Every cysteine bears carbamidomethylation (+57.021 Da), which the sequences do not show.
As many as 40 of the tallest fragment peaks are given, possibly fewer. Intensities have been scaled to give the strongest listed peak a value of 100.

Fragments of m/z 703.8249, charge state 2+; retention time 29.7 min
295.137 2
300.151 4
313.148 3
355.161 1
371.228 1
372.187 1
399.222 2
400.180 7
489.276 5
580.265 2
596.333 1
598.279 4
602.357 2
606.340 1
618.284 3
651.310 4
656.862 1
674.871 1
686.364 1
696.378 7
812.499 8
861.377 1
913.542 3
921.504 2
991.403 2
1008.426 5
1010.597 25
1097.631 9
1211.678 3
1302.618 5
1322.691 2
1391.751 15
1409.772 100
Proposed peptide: ADLVPNTAAYENE
Probability: 60%
Interpreted peaks: 1008.43 [y9], 300.15 [b3], 399.22 [b4], 991.40 [y9-NH3], 371.23 [a4]

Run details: Taxonomy: Caulobacter vibrioides NA1000. Recorded for this sample: strain: NA1000; medium: PYE. The digestion used trypsin. These spectra were measured on timsTOF Pro.